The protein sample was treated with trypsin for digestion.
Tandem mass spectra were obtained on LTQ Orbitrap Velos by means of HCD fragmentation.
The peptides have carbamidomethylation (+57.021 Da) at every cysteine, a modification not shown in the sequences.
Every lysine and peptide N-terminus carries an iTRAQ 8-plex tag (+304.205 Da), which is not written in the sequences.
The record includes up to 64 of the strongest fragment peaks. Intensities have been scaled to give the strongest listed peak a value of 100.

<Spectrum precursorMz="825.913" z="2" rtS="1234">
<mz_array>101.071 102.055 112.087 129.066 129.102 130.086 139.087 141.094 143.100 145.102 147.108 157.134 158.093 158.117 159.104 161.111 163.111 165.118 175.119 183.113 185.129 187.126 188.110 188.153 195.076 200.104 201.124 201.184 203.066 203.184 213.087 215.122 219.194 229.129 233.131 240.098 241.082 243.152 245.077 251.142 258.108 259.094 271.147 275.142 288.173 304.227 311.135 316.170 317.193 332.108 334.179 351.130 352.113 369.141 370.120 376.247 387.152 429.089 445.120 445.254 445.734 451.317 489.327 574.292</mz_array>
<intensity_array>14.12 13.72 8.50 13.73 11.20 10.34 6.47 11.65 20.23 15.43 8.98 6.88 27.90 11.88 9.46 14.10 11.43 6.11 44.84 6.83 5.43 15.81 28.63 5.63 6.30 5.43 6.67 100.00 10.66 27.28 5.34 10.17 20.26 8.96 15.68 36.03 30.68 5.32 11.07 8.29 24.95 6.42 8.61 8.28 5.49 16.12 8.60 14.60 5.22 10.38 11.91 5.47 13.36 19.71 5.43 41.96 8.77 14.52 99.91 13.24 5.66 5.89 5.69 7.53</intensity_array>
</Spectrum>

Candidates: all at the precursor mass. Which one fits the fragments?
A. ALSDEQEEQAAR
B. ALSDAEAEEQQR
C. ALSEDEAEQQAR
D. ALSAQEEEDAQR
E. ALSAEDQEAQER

Candidate A, ALSDEQEEQAAR. Matches (b and y ions) = 6 for A, 3 for B, 3 for C, 3 for D and 3 for E.

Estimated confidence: 0.99
Labelled peaks: [(175.119, "y1"), (317.193, "y3"), (445.254, "y4"), (574.292, "y5"), (376.247, "b1"), (489.327, "b2"), (158.093, "y1-NH3"), (229.129, "y2-NH3"), (101.071, "immonium Q"), (102.055, "immonium E"), (112.087, "immonium R-NH3")]